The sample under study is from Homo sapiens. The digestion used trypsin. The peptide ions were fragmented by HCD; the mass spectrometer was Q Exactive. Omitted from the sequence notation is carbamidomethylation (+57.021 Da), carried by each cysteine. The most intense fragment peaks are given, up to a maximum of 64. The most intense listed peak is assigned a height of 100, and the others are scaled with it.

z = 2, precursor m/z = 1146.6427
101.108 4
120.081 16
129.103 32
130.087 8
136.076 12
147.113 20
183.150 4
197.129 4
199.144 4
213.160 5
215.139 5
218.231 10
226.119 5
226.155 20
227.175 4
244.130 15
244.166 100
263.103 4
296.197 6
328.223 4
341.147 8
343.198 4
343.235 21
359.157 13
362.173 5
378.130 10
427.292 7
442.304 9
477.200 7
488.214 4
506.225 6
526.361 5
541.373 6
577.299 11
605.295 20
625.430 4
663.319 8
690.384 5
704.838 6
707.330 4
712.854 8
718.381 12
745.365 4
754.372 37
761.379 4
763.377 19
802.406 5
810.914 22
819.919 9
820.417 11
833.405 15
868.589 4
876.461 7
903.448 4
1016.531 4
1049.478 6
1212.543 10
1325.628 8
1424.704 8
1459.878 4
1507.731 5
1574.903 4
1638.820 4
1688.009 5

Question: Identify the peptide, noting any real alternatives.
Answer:
* KDDFVLDSEYLVTLLVVVPK - 99%

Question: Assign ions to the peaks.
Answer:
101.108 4 a(1)
120.081 16 imm(F)
129.103 32 y(1)-18
130.087 8 y(1)-17
136.076 12 imm(Y)
147.113 20 y(1)
183.150 4 unknown
197.129 4 int VP
199.144 4 int VV
213.160 5 int VL
215.139 5 int TL
218.231 10 unknown
226.119 5 b(2)-18
226.155 20 y(2)-18
227.175 4 int LL
244.130 15 b(2)
244.166 100 y(2)
263.103 4 int DF
296.197 6 int VVP
328.223 4 int TLL
341.147 8 b(3)-18
343.198 4 unknown
343.235 21 y(3)
359.157 13 b(3)
362.173 5 int DFV
378.130 10 int DDF
427.292 7 int LVTL
442.304 9 y(4)
477.200 7 int DDFV
488.214 4 b(4)-18
506.225 6 b(4)
526.361 5 unknown
541.373 6 y(5)
577.299 11 a(5)
605.295 20 b(5)
625.430 4 unknown
663.319 8 b(11)^2
690.384 5 a(6)
704.838 6 unknown
707.330 4 unknown
712.854 8 b(12)^2
718.381 12 b(6)
745.365 4 unknown
754.372 37 b(13)-18^2
761.379 4 unknown
763.377 19 b(13)^2
802.406 5 unknown
810.914 22 b(14)-18^2
819.919 9 b(14)^2
820.417 11 b(14)^2 M+1
833.405 15 b(7)
868.589 4 y(8)
876.461 7 b(15)^2
903.448 4 unknown
1016.531 4 unknown
1049.478 6 b(9)
1212.543 10 b(10)
1325.628 8 b(11)
1424.704 8 b(12)
1459.878 4 y(13)
1507.731 5 b(13)-18
1574.903 4 y(14)
1638.820 4 b(14)
1688.009 5 unknown

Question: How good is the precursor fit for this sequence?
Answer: Error +1.9 ppm vs. calculated m/z 1146.6405.

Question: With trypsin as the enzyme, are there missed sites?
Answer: 1: after K1.

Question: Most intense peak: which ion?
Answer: The peak at m/z 244.166 is assigned to y(2), which represents the last 2 residues (PK), charge 1+.

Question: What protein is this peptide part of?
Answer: V-type proton ATPase subunit C 1 (ATP6V1C1, P21283), residues 172 to 191.